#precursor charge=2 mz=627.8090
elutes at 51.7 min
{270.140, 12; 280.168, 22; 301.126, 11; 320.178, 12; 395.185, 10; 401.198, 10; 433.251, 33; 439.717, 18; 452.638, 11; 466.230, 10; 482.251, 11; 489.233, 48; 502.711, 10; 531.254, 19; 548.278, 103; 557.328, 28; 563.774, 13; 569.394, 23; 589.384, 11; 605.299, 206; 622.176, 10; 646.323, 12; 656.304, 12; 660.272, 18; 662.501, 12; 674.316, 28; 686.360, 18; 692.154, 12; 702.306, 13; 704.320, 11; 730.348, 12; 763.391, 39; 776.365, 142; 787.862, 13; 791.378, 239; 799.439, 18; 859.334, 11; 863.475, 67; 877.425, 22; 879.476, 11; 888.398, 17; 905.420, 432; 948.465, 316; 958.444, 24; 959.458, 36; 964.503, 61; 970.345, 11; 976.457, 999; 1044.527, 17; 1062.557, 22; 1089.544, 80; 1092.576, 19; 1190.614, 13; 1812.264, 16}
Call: RYLDGWNAIF 99%
Modifications: none | Molecular formula: C60H83N15O15 | Theoretical neutral mass: 1253.6193 Da | Mass error: -12.6 ppm | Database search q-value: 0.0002 | Organism: Homo sapiens
Fragment matches: 301.126 -> internal WN, 433.251 -> b3, 531.254 -> b4-NH3, 548.278 -> b4, 605.299 -> b5, 763.391 -> a6, 791.378 -> b6, 877.425 -> a7, 888.398 -> b7-NH3, 905.420 -> b7, 948.465 -> a8, 958.444 -> b8-H2O, 976.457 -> b8, 1089.544 -> b9

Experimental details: Sample source (organism): Homo sapiens. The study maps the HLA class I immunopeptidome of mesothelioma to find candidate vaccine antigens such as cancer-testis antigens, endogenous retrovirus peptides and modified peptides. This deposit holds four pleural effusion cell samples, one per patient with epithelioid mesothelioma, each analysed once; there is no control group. Recorded for this sample: material: pleural effusion cells; clinical group: epithelioid malignant pleural mesothelioma; extract: HLA class I peptides (W6/32 immunoprecipitation). Digestion enzyme: none used. Recorded on Bruker Daltonics timsTOF series.